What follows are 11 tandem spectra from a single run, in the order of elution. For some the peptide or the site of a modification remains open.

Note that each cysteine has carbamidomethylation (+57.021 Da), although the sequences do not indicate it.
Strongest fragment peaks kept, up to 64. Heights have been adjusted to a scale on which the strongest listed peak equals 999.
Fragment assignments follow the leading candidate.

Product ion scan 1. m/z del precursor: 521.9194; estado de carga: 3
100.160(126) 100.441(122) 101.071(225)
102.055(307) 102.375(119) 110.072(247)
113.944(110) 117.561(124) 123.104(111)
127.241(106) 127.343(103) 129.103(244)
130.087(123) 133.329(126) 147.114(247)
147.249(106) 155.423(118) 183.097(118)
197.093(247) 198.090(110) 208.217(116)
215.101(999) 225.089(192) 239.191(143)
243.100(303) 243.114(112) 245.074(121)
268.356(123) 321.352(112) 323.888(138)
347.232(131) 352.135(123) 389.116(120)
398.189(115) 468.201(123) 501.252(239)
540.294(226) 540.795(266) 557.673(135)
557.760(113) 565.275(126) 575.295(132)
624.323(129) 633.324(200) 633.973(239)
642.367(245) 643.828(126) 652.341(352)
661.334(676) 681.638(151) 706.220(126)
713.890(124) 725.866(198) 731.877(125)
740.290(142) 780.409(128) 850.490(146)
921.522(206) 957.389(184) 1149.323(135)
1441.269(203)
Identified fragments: 147.11 (y1), 347.23 (y3), 642.37 (y6), 540.29 (y11^2), 661.33 (y14^2), 725.87 (y15^2), 243.10 (b2), 129.10 (y1-18), 130.09 (y1-17), 624.32 (y13-17^2), 652.34 (y14-18^2), 225.09 (b2-18), 215.10 (a2), 101.07 (imm(Q)), 102.06 (imm(E)), 110.07 (imm(H)), 540.80 (y11^2 iso1)
Peptide: (+42.01)-AEGGQSAAAHSAHTVK (prob. 90%)
Calculated monoisotopic mass: 1562.7437 Da; Precursor error: -4.7 ppm; Matched intensity: 46%

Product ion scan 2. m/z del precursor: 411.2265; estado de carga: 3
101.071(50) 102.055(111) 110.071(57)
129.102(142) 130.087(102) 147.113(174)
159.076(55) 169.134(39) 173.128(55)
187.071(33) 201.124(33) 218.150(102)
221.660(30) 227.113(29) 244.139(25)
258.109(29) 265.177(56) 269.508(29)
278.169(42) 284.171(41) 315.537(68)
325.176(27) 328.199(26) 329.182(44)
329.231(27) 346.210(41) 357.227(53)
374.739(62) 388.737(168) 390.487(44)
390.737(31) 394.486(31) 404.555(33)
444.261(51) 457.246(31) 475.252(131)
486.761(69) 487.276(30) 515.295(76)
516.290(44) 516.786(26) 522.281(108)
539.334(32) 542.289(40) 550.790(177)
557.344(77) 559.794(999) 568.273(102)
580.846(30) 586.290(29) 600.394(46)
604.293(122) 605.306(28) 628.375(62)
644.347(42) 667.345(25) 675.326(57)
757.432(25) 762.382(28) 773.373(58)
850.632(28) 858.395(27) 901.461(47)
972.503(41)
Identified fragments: 147.11 (y1), 218.15 (y2), 346.21 (y3), 475.25 (y4), 604.29 (y5), 675.33 (y6), 559.79 (y10^2), 201.12 (b2), 357.23 (b3), 557.34 (b5), 628.38 (b6), 757.43 (b7), 129.10 (y1-18), 130.09 (y1-17), 328.20 (y3-18), 329.18 (y3-17), 457.25 (y4-18), 586.29 (y5-18), 550.79 (y10-18^2), 539.33 (b5-18), 173.13 (a2), 329.23 (a3), 159.08 (internal SA), 244.14 (internal SR), 258.11 (internal EQ), 101.07 (imm(Q)), 102.06 (imm(E))
Peptide: LSRLSAEEQAK (prob. 99%)
Calculated monoisotopic mass: 1230.6568 Da; Precursor error: +0.7 ppm; Matched intensity: 61%

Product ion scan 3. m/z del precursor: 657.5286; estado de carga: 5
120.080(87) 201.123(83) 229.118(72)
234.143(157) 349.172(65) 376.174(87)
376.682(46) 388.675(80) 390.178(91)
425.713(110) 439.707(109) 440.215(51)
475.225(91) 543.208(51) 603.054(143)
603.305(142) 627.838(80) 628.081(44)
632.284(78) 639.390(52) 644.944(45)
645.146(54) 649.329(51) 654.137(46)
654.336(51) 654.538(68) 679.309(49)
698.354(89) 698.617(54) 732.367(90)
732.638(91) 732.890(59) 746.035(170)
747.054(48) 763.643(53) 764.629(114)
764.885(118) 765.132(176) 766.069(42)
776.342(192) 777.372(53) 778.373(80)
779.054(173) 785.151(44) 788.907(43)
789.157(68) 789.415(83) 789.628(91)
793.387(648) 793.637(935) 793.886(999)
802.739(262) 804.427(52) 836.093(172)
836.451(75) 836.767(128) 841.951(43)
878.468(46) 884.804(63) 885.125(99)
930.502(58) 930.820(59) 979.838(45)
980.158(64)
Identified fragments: 234.14 (y2), 349.17 (y3), 776.34 (y7), 388.68 (y7^2), 778.37 (y14^2), 746.04 (y20^3), 779.05 (y21^3), 802.74 (y22^3), 884.80 (y24^3), 229.12 (b2), 632.28 (b5), 390.18 (b6^2), 439.71 (b7^2), 475.23 (b8^2), 836.77 (b22^3), 201.12 (a2), 654.14 (parent-17^5), 440.22 (internal QDVP), 543.21 (internal PSQDD), 120.08 (imm(F)), 654.34 (parent-17^5 iso1), 654.54 (parent-17^5 iso2)
Peptide: IDEHHFVAVALRKPDGSRHQDVPSQDDSK (prob. 90%)
Calculated monoisotopic mass: 3282.6130 Da; Precursor error: -1.9 ppm; Matched intensity: 29%

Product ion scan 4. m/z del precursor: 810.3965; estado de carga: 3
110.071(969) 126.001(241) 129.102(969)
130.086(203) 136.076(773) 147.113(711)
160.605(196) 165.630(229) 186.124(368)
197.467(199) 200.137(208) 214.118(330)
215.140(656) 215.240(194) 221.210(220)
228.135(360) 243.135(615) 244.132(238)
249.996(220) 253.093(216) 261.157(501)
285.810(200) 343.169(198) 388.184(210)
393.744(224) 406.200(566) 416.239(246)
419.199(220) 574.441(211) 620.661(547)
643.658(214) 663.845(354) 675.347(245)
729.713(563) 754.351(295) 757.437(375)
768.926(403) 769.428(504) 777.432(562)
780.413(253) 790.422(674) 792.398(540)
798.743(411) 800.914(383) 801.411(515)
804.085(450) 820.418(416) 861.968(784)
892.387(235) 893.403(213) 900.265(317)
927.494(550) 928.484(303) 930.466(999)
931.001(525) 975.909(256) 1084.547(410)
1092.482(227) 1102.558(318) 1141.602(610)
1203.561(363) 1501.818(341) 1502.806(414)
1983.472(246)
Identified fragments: 147.11 (y1), 261.16 (y2), 663.85 (y12^2), 930.47 (y17^2), 243.14 (b2), 406.20 (b3), 892.39 (b7), 129.10 (y1-18), 130.09 (y1-17), 244.13 (y2-17), 388.18 (b3-18), 215.14 (a2), 110.07 (imm(H)), 136.08 (imm(Y))
Peptide: EIYYHGEPISVNVHVTNNTNK at M+1 (prob. 90%)
Calculated monoisotopic mass: 2427.1819 Da; Matched intensity: 31%

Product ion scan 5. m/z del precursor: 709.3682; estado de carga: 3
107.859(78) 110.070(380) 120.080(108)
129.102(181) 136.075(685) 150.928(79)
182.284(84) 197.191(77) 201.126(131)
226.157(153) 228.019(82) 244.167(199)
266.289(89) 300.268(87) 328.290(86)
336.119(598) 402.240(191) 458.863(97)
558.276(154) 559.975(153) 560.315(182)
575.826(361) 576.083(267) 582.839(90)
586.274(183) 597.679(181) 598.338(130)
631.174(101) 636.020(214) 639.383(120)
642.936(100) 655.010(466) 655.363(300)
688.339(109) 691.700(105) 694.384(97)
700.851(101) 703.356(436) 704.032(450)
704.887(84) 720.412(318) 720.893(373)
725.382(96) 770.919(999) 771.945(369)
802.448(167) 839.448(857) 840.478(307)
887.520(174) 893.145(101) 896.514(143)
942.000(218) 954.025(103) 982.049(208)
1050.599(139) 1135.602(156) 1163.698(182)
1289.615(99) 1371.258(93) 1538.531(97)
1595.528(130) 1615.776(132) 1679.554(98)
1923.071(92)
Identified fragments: 244.17 (y2), 402.24 (y4), 720.41 (y12^2), 770.92 (y13^2), 839.45 (y14^2), 336.12 (b3), 129.10 (y1-18), 226.16 (y2-18), 703.36 (parent-18^3), 110.07 (imm(H)), 136.08 (imm(Y))
Peptide: YGDLHTYLLYSRLETGPK (prob. 90%)
Calculated monoisotopic mass: 2125.0844 Da; Precursor error: -0.8 ppm; Matched intensity: 37%

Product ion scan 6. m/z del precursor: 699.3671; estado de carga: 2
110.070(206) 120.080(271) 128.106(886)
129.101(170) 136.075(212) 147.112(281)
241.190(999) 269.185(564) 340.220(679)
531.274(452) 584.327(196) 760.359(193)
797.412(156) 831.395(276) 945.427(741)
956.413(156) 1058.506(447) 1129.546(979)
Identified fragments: 147.11 (y1), 531.27 (y5), 831.40 (y8), 945.43 (y9), 1058.51 (y10), 1129.55 (y11), 269.19 (b2), 340.22 (b3), 129.10 (y1-18), 128.11 (a1), 241.19 (a2)
Peptide: (+42.01)-LIAINANDPEASK (prob. 99%)
Calculated monoisotopic mass: 1396.7198 Da; Precursor error: -0.1 ppm; Matched intensity: 82%

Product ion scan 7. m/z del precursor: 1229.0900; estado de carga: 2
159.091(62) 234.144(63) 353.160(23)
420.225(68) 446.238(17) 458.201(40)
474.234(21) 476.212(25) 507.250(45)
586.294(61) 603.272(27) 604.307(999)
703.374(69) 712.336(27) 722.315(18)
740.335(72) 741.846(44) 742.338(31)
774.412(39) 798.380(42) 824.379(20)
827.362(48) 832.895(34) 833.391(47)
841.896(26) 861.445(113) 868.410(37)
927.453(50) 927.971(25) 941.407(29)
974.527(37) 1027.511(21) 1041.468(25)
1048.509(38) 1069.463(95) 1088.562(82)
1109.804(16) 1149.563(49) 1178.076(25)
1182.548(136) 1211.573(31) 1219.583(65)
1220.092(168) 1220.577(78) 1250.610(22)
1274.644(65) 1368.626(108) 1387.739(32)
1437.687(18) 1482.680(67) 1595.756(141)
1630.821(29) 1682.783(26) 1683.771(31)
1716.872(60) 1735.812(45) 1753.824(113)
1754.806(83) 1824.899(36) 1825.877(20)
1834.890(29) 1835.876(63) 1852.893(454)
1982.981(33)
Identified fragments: 234.14 (y2), 420.23 (y3), 507.25 (y4), 604.31 (y5), 703.37 (y6), 774.41 (y7), 861.45 (y8), 974.53 (y9), 1088.56 (y10), 1274.64 (y11), 1387.74 (y12), 1716.87 (y15), 1982.98 (y17), 1027.51 (y18^2), 1149.56 (y20^2), 1178.08 (y21^2), 474.23 (b5), 603.27 (b6), 740.34 (b7), 827.36 (b8), 941.41 (b9), 1069.46 (b10), 1182.55 (b11), 1368.63 (b12), 1482.68 (b13), 741.85 (b13^2), 1595.76 (b14), 798.38 (b14^2), 1682.78 (b15), 841.90 (b15^2), 1753.82 (b16), 1852.89 (b17), 586.29 (y5-18), 722.32 (b7-18), 832.90 (b15-18^2), 833.39 (b15-17^2), 1735.81 (b16-18), 868.41 (b16-18^2), 1834.89 (b17-18), 1835.88 (b17-17), 446.24 (a5), 712.34 (a7), 1041.47 (a10), 1824.90 (a17), 1219.58 (parent-18^2), 1220.09 (parent-17^2), 458.20 (internal PSWS), 159.09 (imm(W))
Peptide: TGPFAEHSNQLWNISAVPSWSK at M+1 (prob. 90%)
Calculated monoisotopic mass: 2455.1921 Da; Matched intensity: 88%

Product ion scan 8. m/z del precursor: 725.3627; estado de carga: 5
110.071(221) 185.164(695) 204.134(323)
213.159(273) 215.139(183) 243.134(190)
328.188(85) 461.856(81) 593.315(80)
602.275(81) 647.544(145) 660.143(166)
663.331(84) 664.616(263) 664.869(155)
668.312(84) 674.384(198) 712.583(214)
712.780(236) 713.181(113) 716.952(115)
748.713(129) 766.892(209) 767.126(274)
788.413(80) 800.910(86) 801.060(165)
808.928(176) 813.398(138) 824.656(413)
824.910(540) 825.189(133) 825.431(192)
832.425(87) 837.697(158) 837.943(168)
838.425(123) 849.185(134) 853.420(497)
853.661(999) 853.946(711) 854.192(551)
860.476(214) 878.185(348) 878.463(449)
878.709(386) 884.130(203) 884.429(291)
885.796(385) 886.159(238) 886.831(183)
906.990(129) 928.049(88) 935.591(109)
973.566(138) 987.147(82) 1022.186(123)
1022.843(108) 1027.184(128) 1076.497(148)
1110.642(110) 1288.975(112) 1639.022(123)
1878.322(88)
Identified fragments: 204.13 (y2), 674.38 (y6), 213.16 (b2), 328.19 (b3), 185.16 (a2), 110.07 (imm(H))
Peptide: LVDPERDM(+15.99)SLRLNEQYEHASIHLWDLLEGK (prob. 60%)

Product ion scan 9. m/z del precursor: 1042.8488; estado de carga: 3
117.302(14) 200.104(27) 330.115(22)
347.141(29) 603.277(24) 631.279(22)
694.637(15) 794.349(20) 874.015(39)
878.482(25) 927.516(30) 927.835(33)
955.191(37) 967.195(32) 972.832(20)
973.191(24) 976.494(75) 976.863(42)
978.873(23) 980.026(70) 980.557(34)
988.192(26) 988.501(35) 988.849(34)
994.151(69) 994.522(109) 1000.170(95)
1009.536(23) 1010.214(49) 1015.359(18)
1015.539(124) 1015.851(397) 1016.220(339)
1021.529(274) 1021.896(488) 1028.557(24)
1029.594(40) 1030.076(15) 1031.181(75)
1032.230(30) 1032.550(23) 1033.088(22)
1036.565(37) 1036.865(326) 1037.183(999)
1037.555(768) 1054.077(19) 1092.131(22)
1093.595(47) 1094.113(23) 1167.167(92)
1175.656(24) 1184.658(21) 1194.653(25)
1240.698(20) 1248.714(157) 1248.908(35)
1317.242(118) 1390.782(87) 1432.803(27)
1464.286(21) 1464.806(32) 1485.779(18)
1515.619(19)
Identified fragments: 980.03 (y16^2), 1093.60 (y18^2), 976.49 (y23^3), 1000.17 (y24^3), 200.10 (b2), 347.14 (b3), 330.12 (b3-17), 1021.53 (parent-64^3), 1036.87 (parent-18^3), 1037.18 (parent-17^3)
Peptide: QAM(+15.99)FHYFQVPDRLGILTHLYRDFDK (prob. 60%)

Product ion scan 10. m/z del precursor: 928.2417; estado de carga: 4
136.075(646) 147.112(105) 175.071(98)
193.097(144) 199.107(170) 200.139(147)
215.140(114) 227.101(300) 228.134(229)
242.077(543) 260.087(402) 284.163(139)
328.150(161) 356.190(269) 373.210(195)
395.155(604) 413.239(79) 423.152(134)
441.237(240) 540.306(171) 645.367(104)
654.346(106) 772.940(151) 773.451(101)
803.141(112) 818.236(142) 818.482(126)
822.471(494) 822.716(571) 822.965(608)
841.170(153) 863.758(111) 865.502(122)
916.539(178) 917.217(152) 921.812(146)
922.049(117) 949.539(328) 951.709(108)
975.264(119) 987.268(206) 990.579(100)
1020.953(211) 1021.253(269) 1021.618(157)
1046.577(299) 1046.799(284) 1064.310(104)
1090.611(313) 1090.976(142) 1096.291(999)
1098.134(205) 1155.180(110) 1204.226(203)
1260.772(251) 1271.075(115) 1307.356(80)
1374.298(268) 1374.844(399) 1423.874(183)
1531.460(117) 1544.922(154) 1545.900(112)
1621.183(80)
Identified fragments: 147.11 (y1), 772.94 (y13^2), 1374.30 (y24^2), 916.54 (y24^3), 949.54 (y25^3), 1096.29 (y29^3), 260.09 (b3), 423.15 (b4), 242.08 (b3-18), 175.07 (a2), 395.16 (a4), 328.15 (internal PET), 441.24 (internal PETL), 540.31 (internal PETLV), 654.35 (internal PETLVN), 136.08 (imm(Y))
Peptide: DSGYPETLVNLIVLSQHLGKPPEVTNRYLSQLK at M+1 (prob. 25%) or DSGYPETLVN(+0.98)LIVLSQHLGKPPEVTNRYLSQLK (prob. 20%) or DSGYPETLVNLIVLSQ(+0.98)HLGKPPEVTNRYLSQLK (prob. 10%)

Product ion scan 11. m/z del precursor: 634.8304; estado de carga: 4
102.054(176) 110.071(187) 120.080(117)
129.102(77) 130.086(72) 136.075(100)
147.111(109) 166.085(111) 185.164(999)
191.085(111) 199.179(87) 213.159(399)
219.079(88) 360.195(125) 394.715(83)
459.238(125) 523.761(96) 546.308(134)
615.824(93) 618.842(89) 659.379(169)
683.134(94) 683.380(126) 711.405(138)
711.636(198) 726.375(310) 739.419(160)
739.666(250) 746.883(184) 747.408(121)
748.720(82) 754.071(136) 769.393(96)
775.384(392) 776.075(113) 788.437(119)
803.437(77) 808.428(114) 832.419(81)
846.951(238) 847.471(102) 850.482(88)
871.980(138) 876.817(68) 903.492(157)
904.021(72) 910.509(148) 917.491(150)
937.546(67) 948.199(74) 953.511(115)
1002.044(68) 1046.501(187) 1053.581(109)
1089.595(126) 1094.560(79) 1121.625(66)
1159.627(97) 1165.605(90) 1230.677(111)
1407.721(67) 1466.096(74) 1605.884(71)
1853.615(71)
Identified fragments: 147.11 (y1), 546.31 (y4), 659.38 (y5), 788.44 (y6), 394.72 (y6^2), 459.24 (y7^2), 1046.50 (y8), 523.76 (y8^2), 615.82 (y10^2), 746.88 (y12^2), 803.44 (y13^2), 726.38 (y18^3), 775.38 (y19^3), 808.43 (y20^3), 213.16 (b2), 360.20 (b3), 129.10 (y1-18), 130.09 (y1-17), 185.16 (a2), 191.09 (internal M(+15.99)A-28), 219.08 (internal M(+15.99)A), 102.05 (imm(E)), 110.07 (imm(H)), 136.08 (imm(Y))
Peptide: LVM(+15.99)ASLYHIYVALEEEIERNK (prob. 99%)
Calculated monoisotopic mass: 2535.3043 Da; Precursor error: -4.7 ppm; Matched intensity: 50%

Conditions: Derived from Homo sapiens. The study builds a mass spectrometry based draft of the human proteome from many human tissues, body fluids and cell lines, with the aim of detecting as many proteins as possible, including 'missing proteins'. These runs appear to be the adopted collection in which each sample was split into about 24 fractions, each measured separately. Protease used: trypsin. Precursors were fragmented using HCD.